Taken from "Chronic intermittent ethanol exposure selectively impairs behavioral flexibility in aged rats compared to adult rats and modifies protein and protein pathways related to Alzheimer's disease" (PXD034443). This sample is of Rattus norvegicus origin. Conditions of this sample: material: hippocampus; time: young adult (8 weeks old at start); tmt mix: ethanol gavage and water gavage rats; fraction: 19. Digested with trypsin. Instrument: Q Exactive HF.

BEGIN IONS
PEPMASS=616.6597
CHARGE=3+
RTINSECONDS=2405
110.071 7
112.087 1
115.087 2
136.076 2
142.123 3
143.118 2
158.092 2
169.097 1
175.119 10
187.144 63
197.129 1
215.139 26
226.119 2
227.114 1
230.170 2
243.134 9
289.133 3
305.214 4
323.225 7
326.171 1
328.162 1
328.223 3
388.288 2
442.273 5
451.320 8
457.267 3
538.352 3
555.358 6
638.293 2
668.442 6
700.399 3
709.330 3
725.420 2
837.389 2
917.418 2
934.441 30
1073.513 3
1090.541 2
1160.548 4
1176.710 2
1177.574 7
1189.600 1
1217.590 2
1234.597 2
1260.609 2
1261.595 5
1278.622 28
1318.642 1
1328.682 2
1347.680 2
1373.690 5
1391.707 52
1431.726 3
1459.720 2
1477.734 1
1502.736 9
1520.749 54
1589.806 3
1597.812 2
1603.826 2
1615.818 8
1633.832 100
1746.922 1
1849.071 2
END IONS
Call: TILEITSRPQASSSAMR, 99%
PTMs: none
Share of listed intensity explained: 82%
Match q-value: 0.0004
Observed mass: 1846.957 Da
Peak assignments:
ion	m/z
y1	175.12
y6	638.29
y7	709.33
y8	837.39
y9	934.44
y10	1090.54
y11	1177.57
y12	1278.62
y13	1391.71
y14	1520.75
y15	1633.83
y16	1746.92
b2	215.14
b3	328.22
b4	457.27
y1-NH3	158.09
y2-NH3	289.13
y9-NH3	917.42
y10-NH3	1073.51
y11-NH3	1160.55
y12-H2O	1260.61
y12-NH3	1261.60
y13-H2O	1373.69
y14-H2O	1502.74
y15-H2O	1615.82
b2-H2O	197.13
a2	187.14
internal PQ	226.12
internal LE	243.13
imm. R-NH3	112.09